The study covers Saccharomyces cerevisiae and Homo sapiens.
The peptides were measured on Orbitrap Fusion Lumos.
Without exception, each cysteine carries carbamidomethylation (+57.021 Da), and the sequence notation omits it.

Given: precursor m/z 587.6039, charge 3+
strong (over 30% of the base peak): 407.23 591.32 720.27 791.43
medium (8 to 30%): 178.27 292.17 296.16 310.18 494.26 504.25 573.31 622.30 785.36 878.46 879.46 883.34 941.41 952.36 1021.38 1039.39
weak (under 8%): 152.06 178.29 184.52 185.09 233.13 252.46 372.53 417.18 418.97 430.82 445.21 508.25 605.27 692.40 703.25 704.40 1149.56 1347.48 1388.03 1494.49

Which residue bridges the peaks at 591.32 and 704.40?
Measured gap 113.08 versus residue mass 113.08: a match to leucine or isoleucine (L/I).

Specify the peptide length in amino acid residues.
Number of residues: 14.

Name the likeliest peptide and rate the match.
KYS(ph)FNYSSLPSPYK
How sure: 0.99

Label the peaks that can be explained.
  185.09 internal-PS
  292.17 b2
  296.16 y5(2+)
  310.18 y2
  407.23 y3
  445.21 internal-PSPY
  494.26 y4
  508.25 b4-98
  573.31 y5-18
  591.32 y5
  622.30 b5-98
  703.25 b5-17
  704.40 y6
  720.27 b5
  785.36 b6-98
  791.43 y7
  878.46 y8
  879.46 y8 13C
  883.34 b6
  952.36 b7-18
  1039.39 b8-18